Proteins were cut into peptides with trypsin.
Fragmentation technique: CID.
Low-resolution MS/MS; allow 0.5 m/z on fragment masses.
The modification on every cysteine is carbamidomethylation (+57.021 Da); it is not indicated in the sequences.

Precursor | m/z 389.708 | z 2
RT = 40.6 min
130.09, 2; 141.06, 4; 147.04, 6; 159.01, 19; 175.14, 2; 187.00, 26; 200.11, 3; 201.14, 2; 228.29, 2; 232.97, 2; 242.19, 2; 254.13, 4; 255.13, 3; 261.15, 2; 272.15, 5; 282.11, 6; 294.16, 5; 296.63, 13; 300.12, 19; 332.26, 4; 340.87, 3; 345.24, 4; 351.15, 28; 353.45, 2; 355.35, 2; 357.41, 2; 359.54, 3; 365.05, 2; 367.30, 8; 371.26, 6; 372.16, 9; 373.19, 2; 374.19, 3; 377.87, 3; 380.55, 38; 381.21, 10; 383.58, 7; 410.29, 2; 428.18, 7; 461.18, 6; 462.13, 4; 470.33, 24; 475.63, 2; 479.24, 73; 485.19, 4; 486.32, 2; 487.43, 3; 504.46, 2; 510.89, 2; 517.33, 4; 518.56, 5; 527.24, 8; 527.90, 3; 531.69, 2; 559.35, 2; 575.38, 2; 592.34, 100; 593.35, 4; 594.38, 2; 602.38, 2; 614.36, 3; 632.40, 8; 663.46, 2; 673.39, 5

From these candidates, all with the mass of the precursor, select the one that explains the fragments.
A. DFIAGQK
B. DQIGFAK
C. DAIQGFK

Option: C; peptide: DAIQGFK. Matched b and y ions per candidate: 5 for A, 6 for B and 13 for C.

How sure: 0.99
Ions assigned:
| m/z | ion |
|---|---|
| 130.09 | y1-NH3 |
| 147.04 | y1 |
| 159.01 | a2 |
| 187.00 | b2 |
| 272.15 | a3 |
| 282.11 | b3-H2O |
| 294.16 | y2 |
| 296.63 | y5(2+) |
| 300.12 | b3 |
| 351.15 | y3 |
| 380.55 | prec-H2O(2+) |
| 428.18 | b4 |
| 461.18 | y4-H2O |
| 479.24 | y4 |
| 485.19 | b5 |
| 486.32 | b5+i |
| 592.34 | y5 |
| 593.35 | y5+i |
| 614.36 | b6-H2O |
| 632.40 | b6 |